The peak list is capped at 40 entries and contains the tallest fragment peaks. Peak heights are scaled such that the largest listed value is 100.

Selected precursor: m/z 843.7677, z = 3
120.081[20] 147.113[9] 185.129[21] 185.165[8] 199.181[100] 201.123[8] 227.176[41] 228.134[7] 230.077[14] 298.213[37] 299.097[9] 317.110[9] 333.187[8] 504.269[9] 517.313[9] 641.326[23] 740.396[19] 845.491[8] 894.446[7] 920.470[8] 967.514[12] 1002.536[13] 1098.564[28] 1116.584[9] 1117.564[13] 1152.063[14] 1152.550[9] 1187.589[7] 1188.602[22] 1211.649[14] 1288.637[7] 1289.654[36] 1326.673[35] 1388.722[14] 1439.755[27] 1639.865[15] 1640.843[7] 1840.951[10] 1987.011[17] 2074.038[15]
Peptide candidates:
* ILNDSFAESLLDIMNIVHDLEK (confidence 0.99)
Monoisotopic mass: 2528.2832 Da; Explained intensity: 65%; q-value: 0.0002; Protein: Uncharacterized protein YqbC (yqbC, P45919); Species: Bacillus subtilis; Measured neutral mass: 2528.281 Da
Ions assigned:
120.08: imm(F)
147.11: y1
199.18: a2
201.12: internal SL
227.18: b2
228.13: internal LN
230.08: internal ND
299.10: internal NDS-H2O
317.11: internal NDS
504.27: y4
641.33: y5
740.40: y6
920.47: y16^2
967.51: y8
1098.56: y9
1152.06: y20^2
1211.65: y10
1326.67: y11
1439.76: y12
1639.87: y14
1987.01: y17
2074.04: y18

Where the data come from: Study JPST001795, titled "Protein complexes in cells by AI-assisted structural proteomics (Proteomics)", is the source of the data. Sample: Bacillus subtilis subsp. subtilis str. 168. Recorded for this sample: strain: 168. Proteolytic enzyme: trypsin. Spectra from Q Exactive.